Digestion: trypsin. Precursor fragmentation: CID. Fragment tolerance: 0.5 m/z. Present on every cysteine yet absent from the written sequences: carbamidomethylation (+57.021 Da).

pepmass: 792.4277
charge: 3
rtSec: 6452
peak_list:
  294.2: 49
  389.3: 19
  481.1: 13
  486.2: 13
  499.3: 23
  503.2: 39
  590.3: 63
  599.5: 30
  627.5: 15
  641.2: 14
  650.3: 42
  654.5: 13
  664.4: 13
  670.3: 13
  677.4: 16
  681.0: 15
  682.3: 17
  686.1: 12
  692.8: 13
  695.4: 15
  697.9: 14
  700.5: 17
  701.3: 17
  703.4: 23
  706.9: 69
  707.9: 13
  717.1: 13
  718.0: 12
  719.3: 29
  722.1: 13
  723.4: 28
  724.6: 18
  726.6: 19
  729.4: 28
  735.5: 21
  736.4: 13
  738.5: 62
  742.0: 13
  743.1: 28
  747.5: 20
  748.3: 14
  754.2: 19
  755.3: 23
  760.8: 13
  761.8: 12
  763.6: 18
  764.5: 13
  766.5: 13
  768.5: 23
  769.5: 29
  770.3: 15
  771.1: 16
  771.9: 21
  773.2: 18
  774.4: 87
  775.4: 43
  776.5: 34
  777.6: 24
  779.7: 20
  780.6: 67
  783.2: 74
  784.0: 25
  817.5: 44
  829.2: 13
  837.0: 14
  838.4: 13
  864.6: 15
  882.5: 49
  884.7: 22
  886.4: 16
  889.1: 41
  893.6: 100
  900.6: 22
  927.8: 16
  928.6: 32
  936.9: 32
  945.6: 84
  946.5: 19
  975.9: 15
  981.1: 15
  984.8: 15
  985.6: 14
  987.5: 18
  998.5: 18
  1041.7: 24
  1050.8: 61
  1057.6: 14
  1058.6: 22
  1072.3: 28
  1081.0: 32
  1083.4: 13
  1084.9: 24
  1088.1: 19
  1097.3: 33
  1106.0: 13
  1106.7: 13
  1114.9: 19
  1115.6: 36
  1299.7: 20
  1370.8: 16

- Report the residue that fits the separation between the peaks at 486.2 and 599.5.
  A difference of 113.3 is observed; it matches leucine or isoleucine (L/I), residue mass 113.1.

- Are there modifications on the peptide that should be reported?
  No, none to report.

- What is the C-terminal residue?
  Lysine (K)

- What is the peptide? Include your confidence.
  LTAEALTSISQTTLQNLSNLEK (confidence 99%)

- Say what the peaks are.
    389.3 y3+ +LEK
  503.2 y4+ +N
  590.3 y5+ +S
  703.4 y6+ +L
  817.5 y7+ +N
  1058.6 y9+ +LQ
  738.5 y13++
  838.4 y15++ +SI
  889.1 y16++ +T
  981.1 y18++ +AL
  1081.0 y20++ +AE
  486.2 b5+
  599.5 b6+ +L
  700.5 b7+ +T
  900.6 b9+ +SI
  987.5 b10+ +S
  837.0 b16++
  893.6 b17++ +L
  936.9 b18++ +S
  1050.8 b20++ +NL
  769.5 b8-H2O+
  882.5 b9-H2O+
  650.3 b13-H2O++
  706.9 b14-H2O++
  945.6 y8+ or y17++
  1115.6 b11+ or b21++
  770.3 b8-H2O+ isotope

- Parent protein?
  D-lactate dehydrogenase (ldhA, P52643), residues 299 to 320.

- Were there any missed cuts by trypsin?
  None.